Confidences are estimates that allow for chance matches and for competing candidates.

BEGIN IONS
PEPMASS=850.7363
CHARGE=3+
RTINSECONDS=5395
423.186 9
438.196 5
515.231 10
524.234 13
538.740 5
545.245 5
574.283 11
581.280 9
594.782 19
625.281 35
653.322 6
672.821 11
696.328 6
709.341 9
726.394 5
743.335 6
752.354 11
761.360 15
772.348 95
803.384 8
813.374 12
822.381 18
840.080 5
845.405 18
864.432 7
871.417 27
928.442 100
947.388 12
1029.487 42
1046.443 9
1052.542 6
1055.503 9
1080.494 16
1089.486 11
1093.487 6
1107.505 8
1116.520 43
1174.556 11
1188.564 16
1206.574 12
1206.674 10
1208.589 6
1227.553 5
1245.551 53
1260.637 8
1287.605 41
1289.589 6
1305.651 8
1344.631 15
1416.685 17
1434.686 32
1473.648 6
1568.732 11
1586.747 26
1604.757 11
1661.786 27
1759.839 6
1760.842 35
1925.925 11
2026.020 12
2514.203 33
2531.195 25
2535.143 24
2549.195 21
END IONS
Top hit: IKW[Oxidation]GDAGAEYVVESTGVFTTM[Oxidation]EK
Confidence: about even
Alternatives: nothing close
Precursor neutral mass: 2549.187 Da
Fragment matches: 423.186 y3; 524.234 y4; 545.245 b10-H2O^2+; 594.782 b11-H2O^2+; 625.281 y5; 653.322 b12^2+; 672.821 y12^2+; 709.341 b13-NH3^2+; 752.354 b14-H2O^2+; 761.360 b14^2+; 772.348 y6; 803.384 b15-NH3^2+; 871.417 y7; 928.442 y8; 1029.487 y9; 1055.503 b20-H2O^2+; 1089.486 b10-H2O; 1107.505 b10; 1116.520 y10; 1188.564 b11-H2O; 1206.574 b11; 1227.553 y11-H2O; 1245.551 y11; 1305.651 b12; 1344.631 y12; 1416.685 b13-H2O; 1434.686 b13; 1604.757 b15-H2O; 1661.786 b16-H2O; 1760.842 b17-H2O; 1925.925 b18

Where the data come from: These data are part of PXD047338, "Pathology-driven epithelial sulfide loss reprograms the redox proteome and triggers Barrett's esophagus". Species sampled: Homo sapiens. Sample details: material: esophageal biopsy. Protease used: trypsin. The instrument used was timsTOF Pro 2.